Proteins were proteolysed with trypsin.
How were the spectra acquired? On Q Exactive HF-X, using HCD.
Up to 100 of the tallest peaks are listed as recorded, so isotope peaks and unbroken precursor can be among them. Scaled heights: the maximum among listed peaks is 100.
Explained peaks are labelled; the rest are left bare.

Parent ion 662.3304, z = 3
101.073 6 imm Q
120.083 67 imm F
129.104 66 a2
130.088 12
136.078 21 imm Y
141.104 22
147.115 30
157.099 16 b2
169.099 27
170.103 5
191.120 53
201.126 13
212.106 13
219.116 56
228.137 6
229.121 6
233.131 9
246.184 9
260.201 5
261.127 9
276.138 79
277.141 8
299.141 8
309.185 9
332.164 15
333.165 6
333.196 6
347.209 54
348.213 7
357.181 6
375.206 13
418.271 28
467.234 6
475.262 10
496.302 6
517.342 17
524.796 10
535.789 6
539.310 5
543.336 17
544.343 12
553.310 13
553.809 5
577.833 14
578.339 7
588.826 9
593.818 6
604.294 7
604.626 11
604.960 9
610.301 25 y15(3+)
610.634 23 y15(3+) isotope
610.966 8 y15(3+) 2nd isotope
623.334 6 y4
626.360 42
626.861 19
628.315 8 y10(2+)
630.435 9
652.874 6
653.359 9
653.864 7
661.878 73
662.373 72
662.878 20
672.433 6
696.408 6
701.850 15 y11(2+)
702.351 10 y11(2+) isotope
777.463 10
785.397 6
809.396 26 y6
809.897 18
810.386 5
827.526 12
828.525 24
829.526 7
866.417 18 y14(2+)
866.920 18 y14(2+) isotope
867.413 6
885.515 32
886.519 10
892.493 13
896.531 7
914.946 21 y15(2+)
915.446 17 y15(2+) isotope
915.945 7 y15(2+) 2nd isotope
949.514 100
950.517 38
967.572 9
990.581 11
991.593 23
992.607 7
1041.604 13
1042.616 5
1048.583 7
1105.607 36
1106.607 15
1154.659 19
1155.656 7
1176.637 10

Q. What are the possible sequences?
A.
1) GVPNSQFFVAEADEYRR: near certain